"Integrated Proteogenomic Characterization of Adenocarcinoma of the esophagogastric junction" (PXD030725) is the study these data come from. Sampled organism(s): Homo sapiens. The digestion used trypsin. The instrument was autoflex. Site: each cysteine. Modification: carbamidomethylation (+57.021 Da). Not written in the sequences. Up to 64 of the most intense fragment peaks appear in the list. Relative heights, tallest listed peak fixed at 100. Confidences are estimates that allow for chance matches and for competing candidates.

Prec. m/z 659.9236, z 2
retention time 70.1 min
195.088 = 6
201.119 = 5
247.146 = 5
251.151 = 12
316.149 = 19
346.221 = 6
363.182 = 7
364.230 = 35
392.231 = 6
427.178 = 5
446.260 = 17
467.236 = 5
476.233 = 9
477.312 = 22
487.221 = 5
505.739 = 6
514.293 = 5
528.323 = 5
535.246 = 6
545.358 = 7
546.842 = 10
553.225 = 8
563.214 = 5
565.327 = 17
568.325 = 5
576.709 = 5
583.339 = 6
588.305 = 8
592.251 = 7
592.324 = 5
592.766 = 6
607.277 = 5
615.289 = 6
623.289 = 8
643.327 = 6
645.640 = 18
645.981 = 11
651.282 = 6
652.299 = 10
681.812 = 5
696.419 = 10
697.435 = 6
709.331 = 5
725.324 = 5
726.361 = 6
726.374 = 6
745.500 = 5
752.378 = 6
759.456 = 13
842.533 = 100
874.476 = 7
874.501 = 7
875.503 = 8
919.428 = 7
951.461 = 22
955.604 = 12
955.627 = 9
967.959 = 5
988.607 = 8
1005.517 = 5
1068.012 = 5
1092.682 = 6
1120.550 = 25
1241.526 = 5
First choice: LLHLPLSLTALK
ID confidence: 90%
Lower-ranked matches: none
Formula: C63H111N15O15; Calculated mass: 1317.8384 Da; Mass error: -4.4 ppm; Bond coverage: 5 of 11; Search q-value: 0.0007; Taxon: Homo sapiens; Precursor neutral mass: 1317.833 Da; Order not shown by the fragments: P5-S7, L8-T9, A10-K12
Interpreted peaks:
545.358 → y5+
842.533 → y8+
955.627 → y9+
1092.682 → y10+
546.842 → y10++
364.230 → b3+
477.312 → b4+
988.607 → b9+
346.221 → b3-H2O+
583.339 → internal PLSLTA
Likely interfering peptide: SLDMDSIIAEVK (2+), giving b3+ 316.149, y4+ 446.260, y7+ 759.456, y9+ 1005.517, y10+ 1120.550